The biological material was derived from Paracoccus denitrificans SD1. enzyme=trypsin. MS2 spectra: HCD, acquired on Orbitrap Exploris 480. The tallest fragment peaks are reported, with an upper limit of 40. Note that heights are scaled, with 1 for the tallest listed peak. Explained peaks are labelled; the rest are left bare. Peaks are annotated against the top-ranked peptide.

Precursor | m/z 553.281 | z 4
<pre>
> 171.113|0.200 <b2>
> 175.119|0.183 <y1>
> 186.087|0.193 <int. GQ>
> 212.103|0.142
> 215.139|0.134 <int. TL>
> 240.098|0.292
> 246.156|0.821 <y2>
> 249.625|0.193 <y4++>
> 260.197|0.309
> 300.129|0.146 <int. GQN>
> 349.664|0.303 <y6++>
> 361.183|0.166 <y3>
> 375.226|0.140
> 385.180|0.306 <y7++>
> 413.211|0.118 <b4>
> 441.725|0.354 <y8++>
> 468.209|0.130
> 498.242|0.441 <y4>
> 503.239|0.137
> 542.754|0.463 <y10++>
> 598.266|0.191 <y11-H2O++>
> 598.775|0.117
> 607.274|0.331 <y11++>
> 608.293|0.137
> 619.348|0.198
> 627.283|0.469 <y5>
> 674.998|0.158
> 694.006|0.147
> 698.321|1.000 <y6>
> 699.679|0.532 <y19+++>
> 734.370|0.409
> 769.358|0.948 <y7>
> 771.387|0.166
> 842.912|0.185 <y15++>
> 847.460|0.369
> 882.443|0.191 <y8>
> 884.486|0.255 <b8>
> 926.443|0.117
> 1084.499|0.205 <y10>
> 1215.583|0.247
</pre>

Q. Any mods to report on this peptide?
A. No.

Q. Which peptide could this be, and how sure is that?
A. {"IGQNLKETLESDLAAEHDAR": 0.99}